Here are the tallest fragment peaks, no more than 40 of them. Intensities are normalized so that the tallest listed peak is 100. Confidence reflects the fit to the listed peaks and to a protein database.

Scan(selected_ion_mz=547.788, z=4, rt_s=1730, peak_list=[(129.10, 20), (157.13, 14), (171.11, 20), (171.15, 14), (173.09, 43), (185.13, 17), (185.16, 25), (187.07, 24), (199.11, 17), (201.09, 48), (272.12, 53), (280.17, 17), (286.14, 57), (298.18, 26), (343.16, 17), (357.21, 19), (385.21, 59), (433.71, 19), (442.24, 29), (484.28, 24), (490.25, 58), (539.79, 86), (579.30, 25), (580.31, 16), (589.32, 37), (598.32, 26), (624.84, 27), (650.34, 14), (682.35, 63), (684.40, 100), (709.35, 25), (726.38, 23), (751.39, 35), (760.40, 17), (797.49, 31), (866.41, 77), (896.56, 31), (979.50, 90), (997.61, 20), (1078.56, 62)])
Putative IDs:
* AEALVNAGVDAVVIDTAHGHTK (99%)
Chemical formula: C94H154N28O32; Calculated monoisotopic mass: 2187.1284 Da; Explained intensity: 80%; Bonds covered: 17 of 21; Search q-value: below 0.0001; Taxon: Cellulophaga lytica; Neutral mass: 2187.123 Da; Order not shown by the fragments: A1-E2, G19-K22
Interpreted peaks:
  129.10 y1-H2O
  157.13 internal AL-CO
  171.11 internal AV
  173.09 a2
  185.13 internal AL
  187.07 internal DA
  201.09 b2
  272.12 b3
  286.14 internal VDA
  343.16 internal AGVD
  357.21 a4
  385.21 b4
  433.71 y8++
  442.24 y4
  484.28 b5
  490.25 y9++
  539.79 y10++
  579.30 y5
  580.31 b6-H2O
  589.32 y11++
  598.32 b6
  624.84 y12++
  650.34 y6
  682.35 y13++
  709.35 b8-NH3
  726.38 b8
  751.39 y7
  760.40 y15++
  866.41 y8
  979.50 y9
  1078.56 y10

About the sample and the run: The study covers Cellulophaga lytica and Pseudosulfitobacter pseudonitzschiae. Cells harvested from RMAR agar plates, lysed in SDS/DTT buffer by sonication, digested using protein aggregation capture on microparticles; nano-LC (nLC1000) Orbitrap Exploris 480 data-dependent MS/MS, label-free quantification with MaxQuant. The sample: material: cells from agar colonies; medium: RMAR agar (1.2% agar). Enzymatic digestion was performed using trypsin. Instrument: Orbitrap Exploris 480, HCD.